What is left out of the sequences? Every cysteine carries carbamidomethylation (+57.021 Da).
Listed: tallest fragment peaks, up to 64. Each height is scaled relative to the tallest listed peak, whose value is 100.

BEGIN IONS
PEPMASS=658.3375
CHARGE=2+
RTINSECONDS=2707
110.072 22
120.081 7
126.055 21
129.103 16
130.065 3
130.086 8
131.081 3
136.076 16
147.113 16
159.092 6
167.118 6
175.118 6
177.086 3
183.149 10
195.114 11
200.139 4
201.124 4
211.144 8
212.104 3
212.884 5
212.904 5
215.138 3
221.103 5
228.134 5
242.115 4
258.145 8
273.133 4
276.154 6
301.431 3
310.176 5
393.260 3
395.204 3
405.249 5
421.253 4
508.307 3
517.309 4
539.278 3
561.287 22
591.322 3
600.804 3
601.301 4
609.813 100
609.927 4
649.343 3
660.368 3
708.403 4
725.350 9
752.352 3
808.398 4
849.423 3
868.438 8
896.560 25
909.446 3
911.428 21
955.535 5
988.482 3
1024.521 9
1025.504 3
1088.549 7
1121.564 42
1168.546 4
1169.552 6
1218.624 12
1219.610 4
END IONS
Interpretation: PPPLWGEQTYK [99%]
Modifications: none; Formula: C63H90N14O17; Theoretical neutral mass: 1314.6608 Da; Matched intensity: 61%; Bonds covered: 8 of 10; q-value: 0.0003; Protein's organism: Danio rerio; Measured neutral mass: 1314.660 Da; Specificity: one end was not made by the enzyme; Order not shown by the fragments: G6-E7, Q8-T9
Peak labels:
- y1-18, 129.10
- y1-17, 130.09
- imm(Y), 136.08
- y1, 147.11
- imm(W), 159.09
- a2, 167.12
- internal PL-28, 183.15
- b2, 195.11
- internal PL, 211.14
- y2, 310.18
- b4, 405.25
- y4, 539.28
- y9^2, 561.29
- b5, 591.32
- y10-18^2, 600.80
- y10-17^2, 601.30
- y10^2, 609.81
- p-18^2, 649.34
- y6, 725.35
- y7, 911.43
- b9-18, 988.48
- y8, 1024.52
- y9, 1121.56
- b10, 1169.55
- y10, 1218.62

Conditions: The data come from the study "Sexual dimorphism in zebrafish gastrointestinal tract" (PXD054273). Species: Danio rerio. The proteins underwent trypsin digestion. The mass spectrometer used was Q Exactive HF, with HCD as the fragmentation method.